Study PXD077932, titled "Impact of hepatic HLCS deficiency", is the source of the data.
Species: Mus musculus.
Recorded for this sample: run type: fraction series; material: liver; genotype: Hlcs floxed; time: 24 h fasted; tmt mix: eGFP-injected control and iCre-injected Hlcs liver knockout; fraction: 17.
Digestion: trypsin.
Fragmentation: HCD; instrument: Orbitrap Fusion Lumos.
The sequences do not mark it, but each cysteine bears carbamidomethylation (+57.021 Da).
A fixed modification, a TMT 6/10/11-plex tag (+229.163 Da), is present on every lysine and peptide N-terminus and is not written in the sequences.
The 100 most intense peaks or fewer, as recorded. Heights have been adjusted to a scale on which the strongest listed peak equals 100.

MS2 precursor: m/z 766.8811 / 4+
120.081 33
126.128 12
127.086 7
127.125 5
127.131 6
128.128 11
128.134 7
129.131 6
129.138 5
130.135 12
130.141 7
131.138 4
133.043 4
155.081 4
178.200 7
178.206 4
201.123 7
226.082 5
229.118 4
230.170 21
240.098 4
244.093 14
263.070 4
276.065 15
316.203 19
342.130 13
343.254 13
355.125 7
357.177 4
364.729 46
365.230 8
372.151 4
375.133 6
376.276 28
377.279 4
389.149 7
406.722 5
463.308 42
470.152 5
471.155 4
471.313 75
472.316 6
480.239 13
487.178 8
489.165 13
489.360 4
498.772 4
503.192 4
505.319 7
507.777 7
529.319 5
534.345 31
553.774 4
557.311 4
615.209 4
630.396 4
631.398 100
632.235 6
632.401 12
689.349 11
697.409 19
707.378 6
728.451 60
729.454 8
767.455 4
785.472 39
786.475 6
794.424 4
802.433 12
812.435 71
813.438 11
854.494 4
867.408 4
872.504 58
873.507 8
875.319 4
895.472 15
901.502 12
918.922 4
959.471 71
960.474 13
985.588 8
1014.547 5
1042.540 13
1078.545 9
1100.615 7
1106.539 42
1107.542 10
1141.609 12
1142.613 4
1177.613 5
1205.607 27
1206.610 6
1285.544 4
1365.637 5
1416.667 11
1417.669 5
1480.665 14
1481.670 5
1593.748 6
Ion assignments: 376.28 y1 +K, 463.31 y2 +S, 534.35 y3 +A, 631.40 y4 +P, 316.20 y4(2+), 728.45 y5 +P, 364.73 y5(2+), 785.47 y6 +G, 872.50 y7 +S, 985.59 y8 +I, 1100.62 y9 +D, 343.25 b1 +I, 471.31 b2 +Q, 697.41 b4 +PE, 812.44 b5 +D, 959.47 b6 +M(ox), 1106.54 b7 +F, 1205.61 b8 +V, 1365.64 b9 +C, 1480.67 b10 +D, 1593.75 b11 +I, 854.49 y7-18, 794.42 b5-18, 895.47 b6-64, 1042.54 b7-64, 1141.61 b8-64, 1416.67 b10-64, 1078.55 a7, 1177.61 a8, 127.09 int(GP-28), 155.08 int(GP), 201.12 int(IS), 226.08 int(NE-18), 229.12 int(DI), 244.09 int(NE), 263.07 int(DM(ox)), 276.07 int(CD), 342.13 int(PED), 357.18 int(INE), 372.15 int(NEQ), 375.13 int(VCD), 389.15 int(CDI), 487.18 int(NEQD), 489.17 int(PEDM(ox)), 503.19 int(CDIN), 120.08 imm(F), 133.04 imm(C(cam)), 230.17 whole tag, 126.13 tag reporter, 127.13 tag reporter, 127.13 tag reporter, 128.13 tag reporter, 128.13 tag reporter, 129.13 tag reporter, 129.14 tag reporter, 130.14 tag reporter, 130.14 tag reporter, 131.14 tag reporter, 365.23 y5(2+) iso1, 377.28 y1 iso1, 472.32 b2 iso1, 632.40 y4 iso1, 729.45 y5 iso1, 786.48 y6 iso1, 813.44 b5 iso1, 873.51 y7 iso1, 960.47 b6 iso1, 1107.54 b7 iso1, 1142.61 b8-64 iso1, 1206.61 b8 iso1, 1417.67 b10-64 iso1, 1481.67 b10 iso1
ID: IQPEDM(ox)FVCDINEQDISGPPASK
Probability: 99%
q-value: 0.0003
Precursor neutral mass: 3063.495 Da